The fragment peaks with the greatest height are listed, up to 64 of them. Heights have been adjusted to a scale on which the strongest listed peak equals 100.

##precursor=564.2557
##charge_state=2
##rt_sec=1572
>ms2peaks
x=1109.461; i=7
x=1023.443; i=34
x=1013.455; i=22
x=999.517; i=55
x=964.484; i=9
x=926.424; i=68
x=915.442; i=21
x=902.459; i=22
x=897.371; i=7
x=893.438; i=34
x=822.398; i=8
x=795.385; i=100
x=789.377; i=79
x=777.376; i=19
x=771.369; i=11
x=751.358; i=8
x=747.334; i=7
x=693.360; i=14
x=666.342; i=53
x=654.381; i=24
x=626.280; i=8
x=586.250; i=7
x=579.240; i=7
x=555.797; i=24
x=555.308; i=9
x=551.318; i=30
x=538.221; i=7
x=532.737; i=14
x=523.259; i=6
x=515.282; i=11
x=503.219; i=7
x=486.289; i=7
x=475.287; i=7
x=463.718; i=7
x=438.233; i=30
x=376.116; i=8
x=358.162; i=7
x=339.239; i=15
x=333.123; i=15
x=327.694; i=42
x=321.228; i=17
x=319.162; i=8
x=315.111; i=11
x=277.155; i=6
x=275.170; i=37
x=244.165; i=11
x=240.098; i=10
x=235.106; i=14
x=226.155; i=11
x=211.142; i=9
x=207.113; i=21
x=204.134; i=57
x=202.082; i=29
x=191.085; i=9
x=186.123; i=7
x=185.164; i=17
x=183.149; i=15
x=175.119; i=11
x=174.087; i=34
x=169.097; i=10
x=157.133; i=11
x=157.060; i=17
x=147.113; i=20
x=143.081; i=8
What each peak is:
ion	m/z
y1 +K	147.113
y2 +G	204.134
y3 +A	275.170
y4 +Y	438.233
y5 +L	551.318
y6 +D	666.342
y7 +E	795.385
y8 +M	926.424
y8(2+)	463.718
y9 +S	1013.455
b2 +NS	202.082
b3 +M	333.123
y2-H2O	186.123
y7-H2O	777.376
b3-H2O	315.111
a2	174.087
internal YA-CO	207.113
internal YA	235.106
internal LY	277.155
internal EDL	358.162
internal MED	376.116
Suggested sequence: NSMEDLYAGK
Assignment confidence: almost certain, 99%
Competing matches: none
Modified residues: none | Chemical formula: C47H74N12O18S | Monoisotopic mass: 1126.4965 Da | Mass error: +0.3 ppm | Share of listed intensity explained: 47% | Bond coverage: 9 of 9 | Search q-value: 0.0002 | Residues whose order the peaks leave open: none
Probably co-isolated: KPLPLMEDGK [z=2] - b2 226.155, y3 319.162, b3 339.239, y5 579.240, y7 789.377, y8 902.459, y9 999.517

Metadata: The sample derives from Arabidopsis thaliana. Conditions of this sample: material: cell suspension culture; extract: GSrhino affinity purification, on-bead digest. Protein digestion was performed with trypsin. Instrument of acquisition: Q Exactive.